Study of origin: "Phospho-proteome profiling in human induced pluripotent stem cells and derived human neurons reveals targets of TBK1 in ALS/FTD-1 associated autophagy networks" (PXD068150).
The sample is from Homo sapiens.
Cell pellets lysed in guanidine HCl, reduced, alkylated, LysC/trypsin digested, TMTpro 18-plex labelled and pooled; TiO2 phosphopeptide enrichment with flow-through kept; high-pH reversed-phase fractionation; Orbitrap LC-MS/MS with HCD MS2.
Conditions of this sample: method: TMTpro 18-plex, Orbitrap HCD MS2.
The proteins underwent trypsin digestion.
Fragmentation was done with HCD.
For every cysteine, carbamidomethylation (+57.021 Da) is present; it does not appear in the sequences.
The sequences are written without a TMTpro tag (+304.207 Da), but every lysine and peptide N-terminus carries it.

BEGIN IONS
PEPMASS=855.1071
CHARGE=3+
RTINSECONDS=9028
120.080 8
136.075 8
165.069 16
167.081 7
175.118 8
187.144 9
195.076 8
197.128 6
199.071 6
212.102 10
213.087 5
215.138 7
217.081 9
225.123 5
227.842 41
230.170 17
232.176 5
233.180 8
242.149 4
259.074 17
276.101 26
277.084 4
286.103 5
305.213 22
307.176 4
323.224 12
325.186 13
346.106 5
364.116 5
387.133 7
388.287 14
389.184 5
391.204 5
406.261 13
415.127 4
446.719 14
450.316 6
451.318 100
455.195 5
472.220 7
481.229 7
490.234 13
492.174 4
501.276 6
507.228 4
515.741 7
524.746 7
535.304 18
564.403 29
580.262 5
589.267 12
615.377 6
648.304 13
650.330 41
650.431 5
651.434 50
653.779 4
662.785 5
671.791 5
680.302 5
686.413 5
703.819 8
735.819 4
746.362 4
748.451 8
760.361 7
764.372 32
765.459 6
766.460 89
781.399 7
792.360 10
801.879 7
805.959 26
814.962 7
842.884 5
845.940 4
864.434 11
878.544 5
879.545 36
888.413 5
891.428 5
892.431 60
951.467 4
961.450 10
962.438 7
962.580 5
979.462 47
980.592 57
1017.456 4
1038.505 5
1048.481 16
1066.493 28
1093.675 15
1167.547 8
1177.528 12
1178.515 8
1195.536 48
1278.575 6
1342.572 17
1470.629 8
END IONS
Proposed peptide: TEDNQSSEM[Oxidation]QLTIDSLK
Conf.: near certain, 99%
Modifications: oxidation on M9
Formula: C94[13C]14H181N23[15N]4O41S
Precursor neutral mass: 2562.299 Da
Order not shown by the fragments: none
Marked peaks: internal-LT-CO (187.144), internal-LT-H2O (197.128), internal-SE-H2O (199.071), internal-LT (215.138), internal-SE (217.081), internal-QL (242.149), internal-EM[Oxidation]-H2O (259.074), internal-M[Oxidation]Q (276.101), internal-EM[Oxidation] (277.084), intact tag (305.213), internal-SEM[Oxidation]-H2O (346.106), internal-SEM[Oxidation] (364.116), internal-M[Oxidation]QL (389.184), b1 (406.261), y1 (451.318), internal-M[Oxidation]QLT (490.234), internal-SEM[Oxidation]Q (492.174), b2 (535.304), y2 (564.403), b3 (650.330), y3 (651.434), b4-H2O (746.362), y4-H2O (748.451), b4 (764.372), y4 (766.460), a5 (864.434), y5 (879.545), b5 (892.431), a6 (951.467), b6-H2O (961.450), b6-NH3 (962.438), y6-H2O (962.580), b6 (979.462), y6 (980.592), a7 (1038.505), b7-H2O (1048.481), b7 (1066.493), y7 (1093.675), a8 (1167.547), b8-H2O (1177.528), b8-NH3 (1178.515), b8 (1195.536), b9-CH4SO (1278.575), b9 (1342.572), b10 (1470.629)